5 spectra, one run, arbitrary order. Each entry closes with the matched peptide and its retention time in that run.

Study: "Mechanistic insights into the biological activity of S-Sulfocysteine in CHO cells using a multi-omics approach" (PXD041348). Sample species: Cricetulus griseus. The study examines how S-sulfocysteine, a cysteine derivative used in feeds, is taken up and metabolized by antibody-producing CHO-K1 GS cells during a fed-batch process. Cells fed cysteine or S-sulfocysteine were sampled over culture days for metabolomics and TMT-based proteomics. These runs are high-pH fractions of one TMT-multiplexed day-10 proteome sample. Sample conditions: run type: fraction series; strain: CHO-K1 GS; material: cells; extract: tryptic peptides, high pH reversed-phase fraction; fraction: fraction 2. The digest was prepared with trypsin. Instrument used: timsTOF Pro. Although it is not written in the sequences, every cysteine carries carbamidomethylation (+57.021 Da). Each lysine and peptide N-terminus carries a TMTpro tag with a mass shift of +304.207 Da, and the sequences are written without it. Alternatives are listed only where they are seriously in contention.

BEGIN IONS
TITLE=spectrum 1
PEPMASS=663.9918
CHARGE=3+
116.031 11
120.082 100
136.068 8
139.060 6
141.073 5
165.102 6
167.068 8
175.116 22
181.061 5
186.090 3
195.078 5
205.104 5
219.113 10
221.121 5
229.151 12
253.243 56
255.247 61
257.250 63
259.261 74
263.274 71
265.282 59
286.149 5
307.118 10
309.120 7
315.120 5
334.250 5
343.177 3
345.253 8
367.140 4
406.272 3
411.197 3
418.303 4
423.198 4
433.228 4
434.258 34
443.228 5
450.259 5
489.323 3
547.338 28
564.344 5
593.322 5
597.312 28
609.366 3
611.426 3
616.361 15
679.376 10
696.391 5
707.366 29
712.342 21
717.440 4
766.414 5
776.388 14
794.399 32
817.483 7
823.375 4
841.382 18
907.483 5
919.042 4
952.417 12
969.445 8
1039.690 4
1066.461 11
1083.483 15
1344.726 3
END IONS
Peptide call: ELCSLNQEDFFQR
Assignment confidence: 0.99
Also possible: nothing close
Matched peaks: y1 +R = 175.116, y4 +FFQ = 597.312, y5 +D = 712.342, y6 +E = 841.382, y7 +Q = 969.445, y8 +N = 1083.483, b1 +E = 434.258, b2 +L = 547.338, b3 +C = 707.366, b4 +S = 794.399, b5 +L = 907.483, y2-NH3 = 286.149, y6-H2O = 823.375, y7-NH3 = 952.417, y8-NH3 = 1066.461, b4-H2O = 776.388, a3 = 679.376, int(FFQ) = 423.198, imm F = 120.082
tR = 119.5 min

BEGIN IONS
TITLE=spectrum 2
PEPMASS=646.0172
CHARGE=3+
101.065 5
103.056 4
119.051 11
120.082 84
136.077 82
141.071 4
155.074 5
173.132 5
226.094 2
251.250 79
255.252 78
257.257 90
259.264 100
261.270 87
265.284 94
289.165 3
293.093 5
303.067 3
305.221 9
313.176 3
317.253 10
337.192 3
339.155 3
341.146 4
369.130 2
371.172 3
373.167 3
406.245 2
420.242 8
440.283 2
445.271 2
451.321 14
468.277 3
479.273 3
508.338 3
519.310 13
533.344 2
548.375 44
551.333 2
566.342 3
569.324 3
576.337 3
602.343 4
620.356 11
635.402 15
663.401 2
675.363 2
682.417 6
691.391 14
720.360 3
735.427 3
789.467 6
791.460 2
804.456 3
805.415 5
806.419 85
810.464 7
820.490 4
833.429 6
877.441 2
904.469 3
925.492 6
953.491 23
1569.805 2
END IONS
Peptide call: DVTADFYGQSPK
Assignment confidence: 0.99
Also possible: nothing close
Matched peaks: y1 +K = 451.321, y2 +P = 548.375, y3 +S = 635.402, y5 +GQ = 820.490, b1 +D = 420.242, b2 +V = 519.310, b3 +T = 620.356, b4 +A = 691.391, b5 +D = 806.419, b6 +F = 953.491, b3-H2O = 602.343, a4 = 663.401, a6 = 925.492, imm F = 120.082, imm Y = 136.077
tR = 100.2 min

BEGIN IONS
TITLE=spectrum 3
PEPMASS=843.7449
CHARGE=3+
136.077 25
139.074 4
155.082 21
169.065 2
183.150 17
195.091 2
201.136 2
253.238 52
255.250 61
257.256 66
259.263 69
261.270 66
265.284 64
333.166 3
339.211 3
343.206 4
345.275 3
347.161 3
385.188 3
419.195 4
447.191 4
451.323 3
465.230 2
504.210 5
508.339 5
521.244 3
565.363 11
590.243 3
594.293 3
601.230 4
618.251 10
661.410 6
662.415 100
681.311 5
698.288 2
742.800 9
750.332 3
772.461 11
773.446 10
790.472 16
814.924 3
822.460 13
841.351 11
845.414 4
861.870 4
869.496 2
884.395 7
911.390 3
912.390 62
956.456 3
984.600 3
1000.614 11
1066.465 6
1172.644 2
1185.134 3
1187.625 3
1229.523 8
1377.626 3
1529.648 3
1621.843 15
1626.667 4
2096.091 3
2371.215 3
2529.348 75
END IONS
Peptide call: CESCAPGYEGNPIQPGGK
Assignment confidence: 0.99
Also possible: nothing close
Matched peaks: y1 +K = 451.323, y2 +G = 508.339, y3 +G = 565.363, y4 +P = 662.415, y5 +Q = 790.472, y7 +PI = 1000.614, b2 +CE = 594.293, b3 +S = 681.311, b4 +C = 841.351, b5 +A = 912.390, b7 +PG = 1066.465, b8 +Y = 1229.523, b11 +EGN = 1529.648, b12 +P = 1626.667, y5-NH3 = 773.446, a5 = 884.395, int(PGYE) = 447.191, int(PGYEG) = 504.210, int(PGYEGN) = 618.251, imm Y = 136.077
tR = 84.7 min

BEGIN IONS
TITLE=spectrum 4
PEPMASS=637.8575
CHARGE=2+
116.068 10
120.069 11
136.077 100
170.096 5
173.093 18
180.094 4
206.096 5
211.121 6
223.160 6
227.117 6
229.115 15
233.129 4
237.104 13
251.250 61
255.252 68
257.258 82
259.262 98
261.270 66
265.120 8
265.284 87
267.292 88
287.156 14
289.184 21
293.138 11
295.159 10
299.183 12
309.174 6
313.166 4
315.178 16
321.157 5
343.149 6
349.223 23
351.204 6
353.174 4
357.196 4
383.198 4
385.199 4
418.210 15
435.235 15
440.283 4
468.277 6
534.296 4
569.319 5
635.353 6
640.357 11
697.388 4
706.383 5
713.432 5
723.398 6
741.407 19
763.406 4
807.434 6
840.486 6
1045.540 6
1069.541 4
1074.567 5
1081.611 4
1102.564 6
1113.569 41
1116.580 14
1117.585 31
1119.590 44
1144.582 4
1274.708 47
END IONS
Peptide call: YTATVPYR
Assignment confidence: 0.99
Also possible: nothing close
Matched peaks: y3 +PYR = 435.235, y4 +V = 534.296, y5 +T = 635.353, y6 +A = 706.383, y7 +T = 807.434, b1 +Y = 468.277, b2 +T = 569.319, b3 +A = 640.357, b4 +T = 741.407, b5 +V = 840.486, y2-NH3 = 321.157, y3-NH3 = 418.210, y5-H2O++ = 309.174, b4-H2O = 723.398, a1 = 440.283, prec = 1274.708, imm Y = 136.077
tR = 72.6 min

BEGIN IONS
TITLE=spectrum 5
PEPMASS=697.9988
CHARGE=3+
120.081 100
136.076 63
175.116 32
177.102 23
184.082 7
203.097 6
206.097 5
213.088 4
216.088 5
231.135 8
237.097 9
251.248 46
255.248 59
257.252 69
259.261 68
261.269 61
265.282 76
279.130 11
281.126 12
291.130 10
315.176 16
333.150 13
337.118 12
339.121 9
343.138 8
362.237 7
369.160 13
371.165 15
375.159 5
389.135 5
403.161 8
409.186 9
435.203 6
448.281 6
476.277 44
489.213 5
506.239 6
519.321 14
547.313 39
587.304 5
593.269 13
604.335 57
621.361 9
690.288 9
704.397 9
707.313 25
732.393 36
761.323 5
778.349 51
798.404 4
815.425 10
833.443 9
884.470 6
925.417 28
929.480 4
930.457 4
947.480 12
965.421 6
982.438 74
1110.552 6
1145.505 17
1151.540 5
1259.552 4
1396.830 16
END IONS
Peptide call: GNAGQTNYGFANSAMER
Assignment confidence: 0.99
Also possible: nothing close
Matched peaks: y1 +R = 175.116, y3 +ME = 435.203, y4 +A = 506.239, y5 +S = 593.269, y6 +N = 707.313, y7 +A = 778.349, y8 +F = 925.417, y9 +G = 982.438, y10 +Y = 1145.505, y11 +N = 1259.552, b1 +G = 362.237, b2 +N = 476.277, b3 +A = 547.313, b4 +G = 604.335, b5 +Q = 732.393, b6 +T = 833.443, b7 +N = 947.480, b8 +Y = 1110.552, y4-NH3 = 489.213, y6-NH3 = 690.288, y7-NH3 = 761.323, y9-NH3 = 965.421, b4-NH3 = 587.304, b6-H2O = 815.425, b7-H2O = 929.480, b7-NH3 = 930.457, a2 = 448.281, a3 = 519.321, a5 = 704.397, int(NAGQ) = 371.165, imm F = 120.081, imm Y = 136.076
tR = 78.0 min